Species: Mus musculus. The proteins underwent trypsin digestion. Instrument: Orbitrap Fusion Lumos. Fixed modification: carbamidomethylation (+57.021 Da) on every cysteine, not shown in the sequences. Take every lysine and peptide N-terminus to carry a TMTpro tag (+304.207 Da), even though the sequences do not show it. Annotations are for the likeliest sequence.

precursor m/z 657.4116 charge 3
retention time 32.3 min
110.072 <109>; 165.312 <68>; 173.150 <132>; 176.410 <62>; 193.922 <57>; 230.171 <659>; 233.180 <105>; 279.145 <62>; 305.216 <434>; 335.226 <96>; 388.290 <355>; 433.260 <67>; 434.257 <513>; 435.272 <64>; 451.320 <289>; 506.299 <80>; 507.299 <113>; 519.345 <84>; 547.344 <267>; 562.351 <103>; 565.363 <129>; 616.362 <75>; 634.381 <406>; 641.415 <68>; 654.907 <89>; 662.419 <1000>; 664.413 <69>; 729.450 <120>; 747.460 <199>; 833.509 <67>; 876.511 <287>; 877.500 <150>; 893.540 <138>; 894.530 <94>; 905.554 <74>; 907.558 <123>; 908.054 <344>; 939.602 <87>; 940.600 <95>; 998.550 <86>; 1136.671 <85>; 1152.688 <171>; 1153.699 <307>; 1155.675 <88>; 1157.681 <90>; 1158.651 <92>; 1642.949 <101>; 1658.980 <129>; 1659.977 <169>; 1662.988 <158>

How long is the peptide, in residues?
A total of 9 residues.

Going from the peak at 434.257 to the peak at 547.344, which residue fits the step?
Delta = 113.087; match: leucine or isoleucine (L/I) (residue mass 113.084).

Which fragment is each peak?
mz,ion
662.419,y3
434.257,b1
305.216,intact tag
634.381,b3
451.320,y1
876.511,b5
547.344,b2
747.460,b4
565.363,y2
729.450,b4-H2O
654.907,b6++
519.345,a2
616.362,b3-H2O

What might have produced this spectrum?
1. ELSIEKPNK (99%)